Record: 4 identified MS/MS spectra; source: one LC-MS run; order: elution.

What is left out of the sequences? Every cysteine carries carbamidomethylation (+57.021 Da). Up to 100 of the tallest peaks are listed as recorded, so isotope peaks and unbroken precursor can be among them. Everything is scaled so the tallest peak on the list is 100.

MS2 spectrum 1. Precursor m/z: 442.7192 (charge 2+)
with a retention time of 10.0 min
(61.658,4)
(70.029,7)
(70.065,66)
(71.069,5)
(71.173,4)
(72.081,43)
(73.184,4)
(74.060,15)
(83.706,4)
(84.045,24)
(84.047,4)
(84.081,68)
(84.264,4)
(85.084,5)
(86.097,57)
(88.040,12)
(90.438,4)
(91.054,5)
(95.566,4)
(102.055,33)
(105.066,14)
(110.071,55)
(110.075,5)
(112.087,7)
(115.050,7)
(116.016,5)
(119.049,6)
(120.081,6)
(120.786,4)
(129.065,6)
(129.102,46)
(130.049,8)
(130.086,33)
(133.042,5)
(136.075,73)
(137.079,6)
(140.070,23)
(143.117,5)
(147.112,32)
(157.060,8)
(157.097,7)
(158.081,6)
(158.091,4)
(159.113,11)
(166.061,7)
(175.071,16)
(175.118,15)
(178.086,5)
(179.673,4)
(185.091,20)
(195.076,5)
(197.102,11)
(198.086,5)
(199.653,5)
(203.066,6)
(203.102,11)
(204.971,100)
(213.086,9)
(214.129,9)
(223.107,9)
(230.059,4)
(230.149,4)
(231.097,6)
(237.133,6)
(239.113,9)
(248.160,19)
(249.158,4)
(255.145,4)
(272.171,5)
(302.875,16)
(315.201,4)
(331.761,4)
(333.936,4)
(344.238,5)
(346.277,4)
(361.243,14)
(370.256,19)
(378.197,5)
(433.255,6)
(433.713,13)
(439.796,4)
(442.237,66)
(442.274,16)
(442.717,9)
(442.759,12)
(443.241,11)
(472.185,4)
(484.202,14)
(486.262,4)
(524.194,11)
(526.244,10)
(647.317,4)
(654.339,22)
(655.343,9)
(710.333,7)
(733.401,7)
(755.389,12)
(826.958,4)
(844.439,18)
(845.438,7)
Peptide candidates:
  ETGVDLTK + a sodium ion in place of a proton (+21.982 Da) (site open), probability 90%
Precursor neutral mass: 883.424 Da
Matched peaks: [(72.081, "immonium V"), (74.060, "immonium T"), (84.045, "immonium E-H2O"), (84.081, "immonium K-NH3"), (85.084, "immonium K-NH3 isotope"), (86.097, "immonium L/I"), (102.055, "a1"), (129.102, "y1-H2O"), (130.086, "y1-NH3"), (147.112, "y1"), (203.102, "a2"), (213.086, "b2-H2O"), (230.149, "y2-H2O"), (231.097, "b2"), (248.160, "y2"), (361.243, "y3"), (378.197, "y7++"), (433.713, "parent-H2O++"), (442.717, "parent++"), (524.194, "b5"), (654.339, "y6"), (655.343, "y6 isotope"), (755.389, "y7")]

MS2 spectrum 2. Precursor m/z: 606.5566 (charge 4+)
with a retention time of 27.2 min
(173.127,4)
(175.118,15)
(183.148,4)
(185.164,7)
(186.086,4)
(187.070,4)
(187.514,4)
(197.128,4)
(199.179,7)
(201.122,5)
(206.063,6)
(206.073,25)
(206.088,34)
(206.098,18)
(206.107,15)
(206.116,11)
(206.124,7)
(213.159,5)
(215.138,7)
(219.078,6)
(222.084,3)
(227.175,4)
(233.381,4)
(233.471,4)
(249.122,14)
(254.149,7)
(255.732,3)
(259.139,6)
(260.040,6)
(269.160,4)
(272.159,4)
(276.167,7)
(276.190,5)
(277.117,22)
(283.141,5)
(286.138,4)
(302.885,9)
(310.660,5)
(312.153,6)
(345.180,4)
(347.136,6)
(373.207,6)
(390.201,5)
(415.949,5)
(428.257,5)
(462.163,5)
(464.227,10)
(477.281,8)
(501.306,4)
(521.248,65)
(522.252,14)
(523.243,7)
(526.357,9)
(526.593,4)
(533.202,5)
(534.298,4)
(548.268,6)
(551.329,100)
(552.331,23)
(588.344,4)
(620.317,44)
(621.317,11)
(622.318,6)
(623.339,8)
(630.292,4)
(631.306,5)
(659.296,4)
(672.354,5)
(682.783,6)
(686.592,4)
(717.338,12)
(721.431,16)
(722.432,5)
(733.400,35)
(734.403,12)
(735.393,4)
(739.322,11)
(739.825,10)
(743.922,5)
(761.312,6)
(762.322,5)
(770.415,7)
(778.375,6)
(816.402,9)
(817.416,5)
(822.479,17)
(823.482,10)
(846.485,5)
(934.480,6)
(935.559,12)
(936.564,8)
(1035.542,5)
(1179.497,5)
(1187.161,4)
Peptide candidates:
  AM(ox)QDAEVSKSDIGEVILVGGMTR selected as M+1, probability 99%
Cleavages seen: 13 of 22
Precursor neutral mass: 2422.197 Da (M+1 peak)
Matched peaks: [(175.118, "y1"), (219.078, "b2"), (259.139, "y2-NH3"), (276.167, "y2"), (283.141, "b3-CH4SO"), (286.138, "int DIG"), (310.660, "y6++"), (347.136, "b3"), (462.163, "b4"), (464.227, "y4"), (521.248, "y5"), (522.252, "y5 isotope"), (533.202, "b5"), (620.317, "y6"), (621.317, "y6 isotope"), (622.318, "y6 2nd isotope"), (733.400, "y7"), (734.403, "y7 isotope"), (739.322, "b14++"), (739.825, "b14++ isotope"), (761.312, "b7"), (762.322, "b7 isotope"), (846.485, "y8")]

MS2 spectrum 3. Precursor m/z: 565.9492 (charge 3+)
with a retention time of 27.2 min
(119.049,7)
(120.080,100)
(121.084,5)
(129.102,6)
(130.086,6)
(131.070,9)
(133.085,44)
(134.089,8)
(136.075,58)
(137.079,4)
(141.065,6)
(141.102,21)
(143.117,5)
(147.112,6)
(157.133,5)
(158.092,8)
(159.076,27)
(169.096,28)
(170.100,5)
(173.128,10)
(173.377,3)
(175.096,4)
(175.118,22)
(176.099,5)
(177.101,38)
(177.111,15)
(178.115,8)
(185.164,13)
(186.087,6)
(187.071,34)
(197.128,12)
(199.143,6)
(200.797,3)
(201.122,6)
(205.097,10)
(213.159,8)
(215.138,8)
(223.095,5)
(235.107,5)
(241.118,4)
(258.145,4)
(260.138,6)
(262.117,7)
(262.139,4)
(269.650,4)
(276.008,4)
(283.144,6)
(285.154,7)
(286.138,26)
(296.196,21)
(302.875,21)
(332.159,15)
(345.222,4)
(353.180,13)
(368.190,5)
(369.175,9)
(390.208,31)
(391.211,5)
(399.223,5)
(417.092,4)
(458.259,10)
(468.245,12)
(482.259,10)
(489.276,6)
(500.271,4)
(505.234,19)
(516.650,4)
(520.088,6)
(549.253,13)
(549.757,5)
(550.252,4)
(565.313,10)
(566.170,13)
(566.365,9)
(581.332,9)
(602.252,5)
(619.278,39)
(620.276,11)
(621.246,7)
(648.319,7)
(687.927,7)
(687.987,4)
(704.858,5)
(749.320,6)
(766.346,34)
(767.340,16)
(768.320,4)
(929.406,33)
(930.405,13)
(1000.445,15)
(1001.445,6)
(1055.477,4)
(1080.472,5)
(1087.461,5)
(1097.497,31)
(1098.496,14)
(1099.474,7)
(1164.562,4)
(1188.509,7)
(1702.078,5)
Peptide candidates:
  N(deam)AVITVPAYFNDSQR, probability 98%
Cleavages seen: 12 of 14
Precursor neutral mass: 1694.826 Da
Matched peaks: [(120.080, "immonium F"), (121.084, "immonium F isotope"), (136.075, "immonium Y"), (137.079, "immonium Y isotope"), (141.102, "int PA-CO"), (158.092, "y1-NH3"), (159.076, "a2"), (169.096, "int PA"), (170.100, "int PA isotope"), (173.128, "int TV-CO"), (175.118, "y1"), (185.164, "int VI-CO"), (187.071, "b2"), (197.128, "int VP"), (201.122, "int TV"), (213.159, "int VI"), (215.138, "int IT"), (235.107, "int AY"), (258.145, "a3"), (262.117, "int FN"), (286.138, "b3"), (332.159, "int PAY"), (390.208, "y3"), (391.211, "y3 isotope"), (399.223, "b4"), (482.259, "b5-H2O"), (500.271, "b5"), (505.234, "y4"), (549.253, "y9++"), (549.757, "y9++ isotope"), (581.332, "b6-H2O"), (602.252, "y5-NH3"), (619.278, "y5"), (620.276, "y5 isotope"), (749.320, "y6-NH3"), (766.346, "y6"), (929.406, "y7"), (930.405, "y7 isotope"), (1000.445, "y8"), (1001.445, "y8 isotope"), (1080.472, "y9-NH3"), (1097.497, "y9"), (1098.496, "y9 isotope")]

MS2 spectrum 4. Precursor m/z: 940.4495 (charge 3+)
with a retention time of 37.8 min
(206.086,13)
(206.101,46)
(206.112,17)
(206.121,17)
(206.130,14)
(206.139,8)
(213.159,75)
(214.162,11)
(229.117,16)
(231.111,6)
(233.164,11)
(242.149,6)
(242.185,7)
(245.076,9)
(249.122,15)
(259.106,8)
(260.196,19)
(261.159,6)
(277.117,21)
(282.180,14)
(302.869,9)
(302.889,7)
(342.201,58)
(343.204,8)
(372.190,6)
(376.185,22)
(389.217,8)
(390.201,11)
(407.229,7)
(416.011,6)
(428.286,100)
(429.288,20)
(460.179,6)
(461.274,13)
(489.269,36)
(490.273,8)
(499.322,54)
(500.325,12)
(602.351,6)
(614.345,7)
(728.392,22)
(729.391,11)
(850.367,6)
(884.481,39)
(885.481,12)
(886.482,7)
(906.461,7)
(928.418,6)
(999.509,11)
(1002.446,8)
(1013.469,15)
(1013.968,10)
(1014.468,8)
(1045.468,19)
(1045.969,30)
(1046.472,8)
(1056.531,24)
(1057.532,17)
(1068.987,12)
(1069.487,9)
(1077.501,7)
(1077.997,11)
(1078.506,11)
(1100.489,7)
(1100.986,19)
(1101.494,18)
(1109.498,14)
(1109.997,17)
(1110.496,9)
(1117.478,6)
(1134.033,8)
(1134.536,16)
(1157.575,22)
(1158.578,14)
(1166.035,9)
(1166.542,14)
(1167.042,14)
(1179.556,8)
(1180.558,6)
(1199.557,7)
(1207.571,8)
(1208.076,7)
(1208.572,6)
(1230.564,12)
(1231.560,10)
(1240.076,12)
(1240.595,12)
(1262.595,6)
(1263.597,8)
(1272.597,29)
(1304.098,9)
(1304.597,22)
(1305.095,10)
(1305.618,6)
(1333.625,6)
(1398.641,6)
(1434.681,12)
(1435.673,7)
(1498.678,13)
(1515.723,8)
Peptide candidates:
  IVEFLQSFDEITAM(ox)TGDGVNDAPALK plus a sodium ion in place of a proton (+21.982 Da), site not determined, probability 90%
Precursor neutral mass: 2818.327 Da
Matched peaks: [(206.130, "y4-NH3++"), (213.159, "b2"), (214.162, "b2 isotope"), (229.117, "int VE"), (233.164, "int FL-CO"), (242.149, "int LQ"), (242.185, "y2-H2O"), (249.122, "int EF-CO"), (259.106, "int EF-H2O"), (260.196, "y2"), (261.159, "int FL"), (277.117, "int EF"), (282.180, "int PAL"), (342.201, "b3"), (343.204, "b3 isotope"), (372.190, "int EFL-H2O"), (376.185, "int VEF"), (389.217, "int FLQ"), (390.201, "int EFL"), (428.286, "y4"), (429.288, "y4 isotope"), (461.274, "a4"), (489.269, "b4"), (490.273, "b4 isotope"), (499.322, "y5"), (500.325, "y5 isotope"), (602.351, "b5"), (614.345, "y6"), (728.392, "y7"), (729.391, "y7 isotope"), (884.481, "y9"), (885.481, "y9 isotope"), (886.482, "y9 2nd isotope"), (928.418, "y18++"), (999.509, "y10"), (1013.469, "y20-CH4SO++"), (1013.968, "y20-CH4SO++ isotope"), (1014.468, "y20-CH4SO++ 2nd isotope"), (1045.468, "y20++"), (1045.969, "y20++ isotope"), (1046.472, "y20++ 2nd isotope"), (1056.531, "y11"), (1057.532, "y11 isotope"), (1077.501, "y21-CH4SO++"), (1077.997, "y21-CH4SO++ isotope"), (1078.506, "y21-CH4SO++ 2nd isotope"), (1100.489, "y21-H2O++"), (1100.986, "y21-NH3++"), (1101.494, "y21-NH3++ isotope"), (1109.498, "y21++"), (1109.997, "y21++ isotope"), (1110.496, "y21++ 2nd isotope"), (1134.033, "y22-CH4SO++"), (1134.536, "y22-CH4SO++ isotope"), (1157.575, "y12"), (1158.578, "y12 isotope"), (1166.035, "y22++"), (1166.542, "y22++ isotope"), (1167.042, "y22++ 2nd isotope"), (1230.564, "b10"), (1231.560, "b10 isotope"), (1304.098, "y24++"), (1304.597, "y24++ isotope"), (1305.095, "y24++ 2nd isotope"), (1515.723, "b13")]

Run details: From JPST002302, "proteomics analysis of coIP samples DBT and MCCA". The biological source of the sample is Mus musculus. Co-immunoprecipitation proteomics from mouse hearts to examine interaction partners of BCKDH complex component DBT and of MCCA in wild type versus mitolnc-deficient mice. Specific antibody pull-downs are compared with IgG control pull-downs, with three biological replicates per group, each analysed as several runs. Heart lysates in RIPA buffer immunoprecipitated with anti-DBT, anti-MCCA or IgG on protein G beads; tryptic peptides analysed label-free by nanoLC C18 on Q Exactive HF, positive ESI, data-dependent acquisition. Sample conditions: genotype: wild type; treatment: anti-MCCA antibody pull-down. Protein digestion was performed with trypsin. How were the ions fragmented? By HCD.